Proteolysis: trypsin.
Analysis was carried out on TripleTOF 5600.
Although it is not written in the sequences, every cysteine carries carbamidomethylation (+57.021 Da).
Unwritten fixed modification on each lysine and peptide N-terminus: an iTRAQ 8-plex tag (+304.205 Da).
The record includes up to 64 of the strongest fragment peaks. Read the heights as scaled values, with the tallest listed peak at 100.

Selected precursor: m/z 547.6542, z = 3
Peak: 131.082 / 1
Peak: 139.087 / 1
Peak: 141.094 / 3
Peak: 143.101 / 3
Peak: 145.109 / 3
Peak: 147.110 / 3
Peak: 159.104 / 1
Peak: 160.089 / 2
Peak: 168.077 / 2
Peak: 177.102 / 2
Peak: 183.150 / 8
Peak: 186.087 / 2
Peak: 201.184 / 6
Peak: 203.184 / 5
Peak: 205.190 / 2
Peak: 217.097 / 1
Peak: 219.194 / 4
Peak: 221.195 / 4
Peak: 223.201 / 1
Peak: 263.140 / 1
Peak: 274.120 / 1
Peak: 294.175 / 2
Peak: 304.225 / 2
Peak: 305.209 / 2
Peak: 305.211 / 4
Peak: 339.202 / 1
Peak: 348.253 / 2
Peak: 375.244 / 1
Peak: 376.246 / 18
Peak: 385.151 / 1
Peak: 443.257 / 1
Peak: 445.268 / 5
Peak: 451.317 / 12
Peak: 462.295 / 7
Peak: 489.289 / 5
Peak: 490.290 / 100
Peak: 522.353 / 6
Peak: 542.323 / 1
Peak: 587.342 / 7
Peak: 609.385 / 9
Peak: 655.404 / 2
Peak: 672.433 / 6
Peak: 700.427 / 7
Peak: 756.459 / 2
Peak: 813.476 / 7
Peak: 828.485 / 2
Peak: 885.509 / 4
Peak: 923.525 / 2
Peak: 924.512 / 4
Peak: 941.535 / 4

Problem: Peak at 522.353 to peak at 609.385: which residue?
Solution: Taking the difference yields 87.032, in agreement with serine (S), residue mass 87.032.

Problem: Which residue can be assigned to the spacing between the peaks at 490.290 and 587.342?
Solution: A difference of 97.052 is observed; it matches proline (P), residue mass 97.053.

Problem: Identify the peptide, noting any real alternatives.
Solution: ANPIQGFSAK [0.99]

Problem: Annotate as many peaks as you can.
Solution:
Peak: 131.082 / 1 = ?
Peak: 139.087 / 1 = ?
Peak: 141.094 / 3 = ?
Peak: 143.101 / 3 = ?
Peak: 145.109 / 3 = ?
Peak: 147.110 / 3 = ?
Peak: 159.104 / 1 = ?
Peak: 160.089 / 2 = ?
Peak: 168.077 / 2 = ?
Peak: 177.102 / 2 = ?
Peak: 183.150 / 8 = ?
Peak: 186.087 / 2 = internal QG
Peak: 201.184 / 6 = ?
Peak: 203.184 / 5 = ?
Peak: 205.190 / 2 = ?
Peak: 217.097 / 1 = ?
Peak: 219.194 / 4 = ?
Peak: 221.195 / 4 = ?
Peak: 223.201 / 1 = ?
Peak: 263.140 / 1 = ?
Peak: 274.120 / 1 = ?
Peak: 294.175 / 2 = ?
Peak: 304.225 / 2 = ?
Peak: 305.209 / 2 = ?
Peak: 305.211 / 4 = whole tag
Peak: 339.202 / 1 = internal PIQ
Peak: 348.253 / 2 = a1
Peak: 375.244 / 1 = ?
Peak: 376.246 / 18 = b1
Peak: 385.151 / 1 = ?
Peak: 443.257 / 1 = ?
Peak: 445.268 / 5 = ?
Peak: 451.317 / 12 = y1
Peak: 462.295 / 7 = a2
Peak: 489.289 / 5 = ?
Peak: 490.290 / 100 = b2
Peak: 522.353 / 6 = y2
Peak: 542.323 / 1 = ?
Peak: 587.342 / 7 = b3
Peak: 609.385 / 9 = y3
Peak: 655.404 / 2 = ?
Peak: 672.433 / 6 = a4
Peak: 700.427 / 7 = b4
Peak: 756.459 / 2 = y4
Peak: 813.476 / 7 = y5
Peak: 828.485 / 2 = b5
Peak: 885.509 / 4 = b6
Peak: 923.525 / 2 = y6-H2O
Peak: 924.512 / 4 = y6-NH3
Peak: 941.535 / 4 = y6

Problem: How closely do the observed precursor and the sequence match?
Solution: The theoretical value, m/z 547.6575, yields a relative error of -6.1 ppm.

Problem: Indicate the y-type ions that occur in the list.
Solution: y1, y2, y3, y4, y5 and y6.

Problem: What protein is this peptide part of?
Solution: Cytochrome c oxidase subunit 4 isoform 1, mitochondrial (Cox4i1, P19783), residues 150 to 159.

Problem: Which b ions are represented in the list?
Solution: b1, b2, b3, b4, b5 and b6.